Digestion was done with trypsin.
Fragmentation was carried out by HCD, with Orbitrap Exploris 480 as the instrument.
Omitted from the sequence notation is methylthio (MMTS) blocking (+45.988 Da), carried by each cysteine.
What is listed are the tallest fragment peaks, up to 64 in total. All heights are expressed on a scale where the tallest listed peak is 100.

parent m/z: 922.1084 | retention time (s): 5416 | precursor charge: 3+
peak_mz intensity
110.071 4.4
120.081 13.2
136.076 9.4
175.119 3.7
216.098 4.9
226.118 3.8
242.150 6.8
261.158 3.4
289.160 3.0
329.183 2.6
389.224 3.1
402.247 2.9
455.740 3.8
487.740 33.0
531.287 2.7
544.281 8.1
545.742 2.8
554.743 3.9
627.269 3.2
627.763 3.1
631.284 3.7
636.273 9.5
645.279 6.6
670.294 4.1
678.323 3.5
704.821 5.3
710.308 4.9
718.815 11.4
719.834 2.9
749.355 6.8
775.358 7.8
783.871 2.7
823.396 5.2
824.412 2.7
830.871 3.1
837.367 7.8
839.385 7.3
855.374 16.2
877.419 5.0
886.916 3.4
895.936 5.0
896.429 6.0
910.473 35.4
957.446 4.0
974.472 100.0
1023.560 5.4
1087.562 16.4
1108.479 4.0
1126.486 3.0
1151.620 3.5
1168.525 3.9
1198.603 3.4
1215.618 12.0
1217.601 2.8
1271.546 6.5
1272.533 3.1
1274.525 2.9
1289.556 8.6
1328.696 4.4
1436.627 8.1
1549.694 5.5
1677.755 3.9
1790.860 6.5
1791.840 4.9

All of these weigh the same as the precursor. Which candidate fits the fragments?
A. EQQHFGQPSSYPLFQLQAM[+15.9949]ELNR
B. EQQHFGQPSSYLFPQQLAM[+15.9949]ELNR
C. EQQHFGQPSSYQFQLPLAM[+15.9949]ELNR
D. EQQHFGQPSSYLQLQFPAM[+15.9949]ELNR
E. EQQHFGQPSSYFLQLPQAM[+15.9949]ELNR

E: EQQHFGQPSSYFLQLPQAM[+15.9949]ELNR. b and y ions matched: 12 for A, 14 for B, 11 for C, 11 for D and 26 for E.

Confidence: confident
Fragment assignments: [(974.47, "y8"), (910.47, "y8-CH4SO"), (487.74, "y8^2"), (1087.56, "y9"), (855.37, "b7"), (120.08, "immonium F"), (1215.62, "y10"), (718.82, "b12^2"), (636.27, "b11-H2O^2"), (136.08, "immonium Y"), (1289.56, "b11"), (1436.63, "b12"), (544.28, "y9^2"), (837.37, "b7-H2O"), (775.36, "b13^2"), (839.39, "b14^2"), (242.15, "int. LQ"), (749.36, "y6"), (645.28, "b11^2"), (1271.55, "b11-H2O"), (1790.86, "b15"), (1549.69, "b13"), (1023.56, "y9-CH4SO"), (877.42, "y7"), (895.94, "b15^2"), (710.31, "b12-NH3^2"), (110.07, "immonium H"), (1328.70, "y11"), (670.29, "b5"), (1108.48, "b10-H2O"), (957.45, "y8-NH3"), (554.74, "b10-H2O^2"), (1677.76, "b14"), (226.12, "int. QP"), (455.74, "y8-CH4SO^2"), (175.12, "y1"), (678.32, "y5"), (1151.62, "y10-CH4SO"), (261.16, "int. FL"), (1198.60, "y10-NH3"), (886.92, "b15-H2O^2"), (1272.53, "b11-NH3"), (830.87, "b14-NH3^2"), (289.16, "y2"), (1126.49, "b10"), (402.25, "y3"), (531.29, "y4")]